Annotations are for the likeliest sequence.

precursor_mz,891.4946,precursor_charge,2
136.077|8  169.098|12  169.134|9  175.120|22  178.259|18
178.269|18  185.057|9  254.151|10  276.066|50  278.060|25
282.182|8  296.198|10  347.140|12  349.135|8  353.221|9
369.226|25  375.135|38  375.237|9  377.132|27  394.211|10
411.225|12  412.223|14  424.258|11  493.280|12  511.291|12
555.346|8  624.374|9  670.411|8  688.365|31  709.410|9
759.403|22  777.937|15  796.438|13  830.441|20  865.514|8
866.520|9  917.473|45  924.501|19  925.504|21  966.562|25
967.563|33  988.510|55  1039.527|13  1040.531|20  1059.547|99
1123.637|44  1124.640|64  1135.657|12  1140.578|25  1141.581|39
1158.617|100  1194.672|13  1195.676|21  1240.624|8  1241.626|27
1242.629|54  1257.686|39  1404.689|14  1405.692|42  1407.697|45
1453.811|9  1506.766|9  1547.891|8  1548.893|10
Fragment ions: y1 +R = 175.120; y6 = 688.365; y7 +A = 759.403; y8 +A = 830.441; y9 +S = 917.473; y10 +A = 988.510; y11 +A = 1059.547; y12 +V = 1158.617; y13 +V = 1257.686; y15 +PV = 1453.811; b7 = 624.374; b10 +VAA = 865.514; y12-NH3 = 1141.581; b3-H2O = 254.151; int. PVV = 296.198; int. GPVV = 353.221; b10 13C = 866.520
Best candidate: ISAGPVVVAASAAPETVSR (prob. 99%)
Bond coverage: 10 of 18; Protein's organism: Rhizobium etli; Precursor neutral mass: 1780.975 Da

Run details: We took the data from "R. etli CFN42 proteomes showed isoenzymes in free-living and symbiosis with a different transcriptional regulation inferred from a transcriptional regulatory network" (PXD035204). Species: Rhizobium etli CFN 42. Comparative proteomics of Rhizobium etli CFN42 grown free-living for 6 h in ammonium-succinate minimal medium versus bacteroids isolated from Phaseolus vulgaris nodules at 18 days post-inoculation. Protein profiles were used to identify condition-specific isoenzymes and to infer transcriptional regulatory networks for each state. The sample: strain: CFN42; material: bacteroids from root nodules; setting: symbiosis with Phaseolus vulgaris; time: 18 days post-inoculation. The protease here was trypsin. Fragmentation was carried out by HCD, with LTQ as the instrument.